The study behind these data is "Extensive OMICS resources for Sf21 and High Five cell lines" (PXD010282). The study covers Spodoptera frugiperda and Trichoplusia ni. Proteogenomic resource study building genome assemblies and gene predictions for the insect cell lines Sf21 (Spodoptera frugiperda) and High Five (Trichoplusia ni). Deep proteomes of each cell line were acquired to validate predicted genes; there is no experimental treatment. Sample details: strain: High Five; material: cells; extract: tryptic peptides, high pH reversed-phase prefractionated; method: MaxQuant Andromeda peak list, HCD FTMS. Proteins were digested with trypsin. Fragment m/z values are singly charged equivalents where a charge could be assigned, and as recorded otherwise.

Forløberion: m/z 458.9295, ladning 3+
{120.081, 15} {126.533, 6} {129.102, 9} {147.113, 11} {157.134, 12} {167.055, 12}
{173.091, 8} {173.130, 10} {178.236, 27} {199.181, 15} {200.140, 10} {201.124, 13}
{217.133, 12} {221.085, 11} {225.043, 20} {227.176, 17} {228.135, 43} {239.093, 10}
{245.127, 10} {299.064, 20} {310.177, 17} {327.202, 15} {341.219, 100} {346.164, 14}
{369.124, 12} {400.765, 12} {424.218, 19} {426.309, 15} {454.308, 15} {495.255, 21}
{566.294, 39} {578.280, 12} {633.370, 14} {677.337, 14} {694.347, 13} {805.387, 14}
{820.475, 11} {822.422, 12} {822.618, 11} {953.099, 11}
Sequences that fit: {"ILNLVQQAANYK": "confident, 99%"}
Chemical formula: C62H103N17O18
Error: -0.0 ppm
Explained intensity: 58%
Source protein: NHP2-like protein 1 (LOC113497867, A0A7E5VYP9)
Species: Trichoplusia ni
Neutral mass: 1373.767 Da
Peak assignments: 341.22 (b3+) | 228.14 (internal-LN) | 566.29 (y5+) | 495.26 (y4+) | 424.22 (y3+) | 227.18 (b2+) | 310.18 (y2+) | 454.31 (b4+) | 199.18 (a2+) | 426.31 (a4+) | 327.20 (internal-NLV) | 677.34 (y6-NH3+) | 805.39 (y7-NH3+) | 694.35 (y6+) | 822.42 (y7+) | 147.11 (y1+) | 200.14 (internal-LN-CO) | 129.10 (y1-H2O+)